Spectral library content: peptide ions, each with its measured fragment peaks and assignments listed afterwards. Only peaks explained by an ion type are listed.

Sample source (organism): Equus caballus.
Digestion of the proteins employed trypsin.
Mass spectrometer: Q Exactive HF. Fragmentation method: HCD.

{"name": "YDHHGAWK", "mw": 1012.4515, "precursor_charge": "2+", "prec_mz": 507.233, "mz_array": [110.071, 129.102, 130.086, 136.076, 147.113, 159.092, 195.087, 251.104, 253.093, 266.125, 275.127, 279.098, 299.658, 316.168, 333.194, 341.139, 368.188, 398.145, 403.183, 404.229, 416.156, 416.696, 425.701, 434.181, 452.203, 461.250, 498.227, 525.220, 553.214, 592.229, 598.310, 610.236, 653.280, 663.262, 681.274, 735.367, 839.362, 849.342, 850.398, 867.354], "intensity_array": [57, 65, 52, 64, 83, 42, 4, 13, 10, 13, 15, 9, 8, 5, 24, 5, 100, 17, 14, 6, 33, 10, 30, 7, 14, 49, 42, 17, 12, 6, 64, 17, 12, 22, 43, 23, 15, 9, 19, 19], "ann": ["imm(H)", "y1-H2O+", "y1-NH3+", "imm(Y)", "y1+", "imm(W)", "internal HG", "a2+", "internal DH", "internal HGA", "internal HH", "b2+", "y5++", "y2-NH3+", "y2+", "b6++", "y6++", "b3-H2O+", "internal HHGA", "y3+", "b3+", "y7-H2O++", "y7++", "b7++", "internal HGAW", "y4+", "precursor-H2O++", "a4+", "b4+", "b5-H2O+", "y5+", "b5+", "a6+", "b6-H2O+", "b6+", "y6+", "a7+", "b7-H2O+", "y7+", "b7+"]}
Match probability: 0.99

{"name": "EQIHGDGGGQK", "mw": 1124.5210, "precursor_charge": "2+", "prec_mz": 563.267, "mz_array": [129.102, 130.086, 147.113, 186.086, 223.155, 230.114, 240.098, 241.079, 251.149, 257.161, 258.108, 258.143, 275.171, 310.113, 332.192, 353.183, 360.158, 369.662, 371.192, 378.175, 388.670, 389.213, 423.198, 425.709, 426.201, 429.206, 434.717, 446.235, 480.259, 489.742, 490.239, 498.744, 508.250, 547.262, 554.262, 561.262, 565.268, 600.276, 601.260, 618.283, 662.287, 680.302, 719.311, 738.319, 755.342, 776.328, 794.348, 833.355, 851.370, 868.423, 951.429, 961.413, 962.403, 979.425], "intensity_array": [30, 11, 22, 2, 3, 3, 30, 8, 5, 3, 61, 5, 2, 3, 3, 4, 2, 4, 8, 57, 2, 2, 1, 1, 2, 2, 24, 24, 5, 6, 25, 5, 10, 3, 100, 10, 3, 3, 5, 82, 6, 6, 4, 7, 87, 6, 3, 11, 13, 38, 1, 10, 7, 12], "ann": ["y1-H2O+", "y1-NH3+", "y1+", "internal GQ", "internal IH-CO", "a2+", "b2-H2O+", "b2-NH3+", "internal IH", "y2-H2O+", "b2+", "y2-NH3+", "y2+", "internal HGD", "y3+", "b3-H2O+", "b7-H2O++", "y8-NH3++", "b3+", "y8++", "b8-H2O++", "y4+", "internal IHGD", "y9-H2O++", "y9-NH3++", "y5-NH3+", "y9++", "y5+", "a4+", "y10-H2O++", "b4-H2O+", "y10++", "b4+", "b5-H2O+", "precursor-H2O++", "y6+", "b5+", "y7-H2O+", "y7-NH3+", "y7+", "b6-H2O+", "b6+", "b7-H2O+", "y8-NH3+", "y8+", "b8-H2O+", "b8+", "b9-H2O+", "b9+", "y9+", "a10+", "b10-H2O+", "b10-NH3+", "b10+"]}
Match probability: 0.99